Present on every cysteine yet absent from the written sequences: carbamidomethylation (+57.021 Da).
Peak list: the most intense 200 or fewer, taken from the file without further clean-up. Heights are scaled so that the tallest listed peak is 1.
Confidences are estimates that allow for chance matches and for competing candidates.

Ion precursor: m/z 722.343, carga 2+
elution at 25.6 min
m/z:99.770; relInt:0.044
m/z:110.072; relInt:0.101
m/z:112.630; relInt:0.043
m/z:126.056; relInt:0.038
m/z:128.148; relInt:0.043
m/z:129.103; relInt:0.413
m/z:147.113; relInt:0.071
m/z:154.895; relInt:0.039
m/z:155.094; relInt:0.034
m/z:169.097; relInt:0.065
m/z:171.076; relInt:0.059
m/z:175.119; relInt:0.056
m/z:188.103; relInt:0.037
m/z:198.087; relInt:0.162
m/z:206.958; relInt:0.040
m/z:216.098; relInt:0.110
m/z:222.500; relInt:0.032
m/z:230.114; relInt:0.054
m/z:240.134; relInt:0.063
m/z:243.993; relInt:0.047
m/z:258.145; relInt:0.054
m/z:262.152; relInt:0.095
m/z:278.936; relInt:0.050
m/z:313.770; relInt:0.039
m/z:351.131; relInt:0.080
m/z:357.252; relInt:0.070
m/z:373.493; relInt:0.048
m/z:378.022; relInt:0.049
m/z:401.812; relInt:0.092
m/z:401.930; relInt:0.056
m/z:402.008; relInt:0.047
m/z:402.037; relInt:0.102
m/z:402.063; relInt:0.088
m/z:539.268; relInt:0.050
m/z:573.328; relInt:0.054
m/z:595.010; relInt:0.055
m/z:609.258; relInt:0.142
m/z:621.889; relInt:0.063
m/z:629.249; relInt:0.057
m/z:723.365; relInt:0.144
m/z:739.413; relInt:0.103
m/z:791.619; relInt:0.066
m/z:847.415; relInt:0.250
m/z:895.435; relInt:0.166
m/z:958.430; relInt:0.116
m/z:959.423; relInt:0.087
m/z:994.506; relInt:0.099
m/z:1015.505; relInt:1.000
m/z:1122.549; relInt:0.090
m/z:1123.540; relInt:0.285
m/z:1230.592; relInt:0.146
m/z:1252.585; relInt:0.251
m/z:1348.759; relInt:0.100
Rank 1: KEEVSAM(+15.99)YVESR [90%]
Mods: oxidation on M7
Elemental formula: C60H98N16O23S
Backbone bonds with an ion: 4 of 11
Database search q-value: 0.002
Precursor neutral mass: 1442.671 Da
Residues the ladder does not order: K1-E2, E3-V4, S5-E10
Ions assigned:
m/z 958.430: y8
m/z 262.152: y2
m/z 1122.549: y10-CH4SO
m/z 240.134: b2-H2O
m/z 175.119: y1
m/z 258.145: b2

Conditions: Species of origin: Schistosoma mansoni. Sample conditions: material: esophageal fragment; time: adult, 45 days after mouse infection. Proteins were proteolysed with trypsin.